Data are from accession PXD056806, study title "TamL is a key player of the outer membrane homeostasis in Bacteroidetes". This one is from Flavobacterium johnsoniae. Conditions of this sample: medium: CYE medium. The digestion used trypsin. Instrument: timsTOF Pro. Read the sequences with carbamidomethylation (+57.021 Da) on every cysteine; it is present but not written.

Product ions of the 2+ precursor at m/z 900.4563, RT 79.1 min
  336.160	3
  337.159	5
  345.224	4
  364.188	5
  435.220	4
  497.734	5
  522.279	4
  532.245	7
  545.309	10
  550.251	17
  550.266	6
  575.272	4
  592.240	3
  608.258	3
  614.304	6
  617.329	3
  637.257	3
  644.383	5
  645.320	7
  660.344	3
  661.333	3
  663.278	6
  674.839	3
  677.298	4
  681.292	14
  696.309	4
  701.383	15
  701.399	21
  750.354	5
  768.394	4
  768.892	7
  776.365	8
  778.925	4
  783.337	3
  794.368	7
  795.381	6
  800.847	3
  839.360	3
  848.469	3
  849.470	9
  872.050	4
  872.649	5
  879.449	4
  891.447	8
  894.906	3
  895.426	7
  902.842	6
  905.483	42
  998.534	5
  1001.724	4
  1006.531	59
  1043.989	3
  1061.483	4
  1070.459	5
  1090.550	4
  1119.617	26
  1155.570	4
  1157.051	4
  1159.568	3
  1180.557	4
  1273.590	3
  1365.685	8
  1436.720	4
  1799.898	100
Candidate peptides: {"YTVADMITGFGVAEAVR": "99%"}
Modifications: none | Cleavages seen: 12 of 16 | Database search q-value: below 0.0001 | Neutral mass: 1798.898 Da
Identified fragments: 345.224 y3, 364.188 b3, 435.220 b4, 532.245 b5-H2O, 545.309 y5, 550.251 b5, 617.329 y12-NH3 2+, 644.383 y6, 663.278 b6-H2O, 674.839 y13-NH3 2+, 681.292 b6, 701.399 y7, 768.394 y15 2+, 768.892 y15 2+ 13C, 776.365 b7-H2O, 794.368 b7, 848.469 y8, 891.447 precursor-H2O 2+, 895.426 b8, 905.483 y9, 1006.531 y10, 1119.617 y11, 1365.685 y13, 1436.720 y14, 1799.898 precursor